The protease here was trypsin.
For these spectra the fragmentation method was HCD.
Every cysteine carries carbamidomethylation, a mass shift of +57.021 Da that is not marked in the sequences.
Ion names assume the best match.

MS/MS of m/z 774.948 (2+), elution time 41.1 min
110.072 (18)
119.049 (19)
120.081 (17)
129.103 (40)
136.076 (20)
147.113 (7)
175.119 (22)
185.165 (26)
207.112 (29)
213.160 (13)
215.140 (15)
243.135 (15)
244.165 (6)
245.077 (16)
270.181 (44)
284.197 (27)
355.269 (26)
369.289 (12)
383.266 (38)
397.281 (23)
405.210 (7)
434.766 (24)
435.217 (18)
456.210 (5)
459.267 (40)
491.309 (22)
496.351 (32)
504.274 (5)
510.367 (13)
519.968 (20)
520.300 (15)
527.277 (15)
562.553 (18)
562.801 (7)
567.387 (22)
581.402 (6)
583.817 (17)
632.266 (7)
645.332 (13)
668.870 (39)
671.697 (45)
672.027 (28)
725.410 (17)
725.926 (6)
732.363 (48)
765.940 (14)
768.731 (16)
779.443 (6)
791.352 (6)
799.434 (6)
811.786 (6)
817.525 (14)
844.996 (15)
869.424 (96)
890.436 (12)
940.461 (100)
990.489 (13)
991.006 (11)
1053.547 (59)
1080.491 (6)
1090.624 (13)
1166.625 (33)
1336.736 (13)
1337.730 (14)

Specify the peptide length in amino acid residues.
The peptide is 15 residues long.

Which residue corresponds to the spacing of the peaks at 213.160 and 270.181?
Peak-to-peak difference 57.021; matches glycine (G), residue mass 57.021.

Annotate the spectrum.
y9 940.461
y8 869.424
y10 1053.547
y7 732.363
b3 270.181
y4 459.267
y13(2+) 668.870
b4 383.266
y11 1166.625
b5 496.351
internal-LGL 284.197
a4 355.269
a2 185.165
internal-LGLL 397.281
y1 175.119
y8(2+) 435.217
immonium H 110.072
y14(2+) 725.410
y11(2+) 583.817
y10(2+) 527.277
p-H2O(2+) 765.940
y13 13C 1337.730
b8 817.525
y13 1336.736
b2 213.160
y6 645.332
b11 1090.624

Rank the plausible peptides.
VLGLLLAHSADVNAR (99%)

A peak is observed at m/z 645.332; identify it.
Assignment for m/z 645.332: y6, i.e. the last 6 residues (ADVNAR), charge 1+.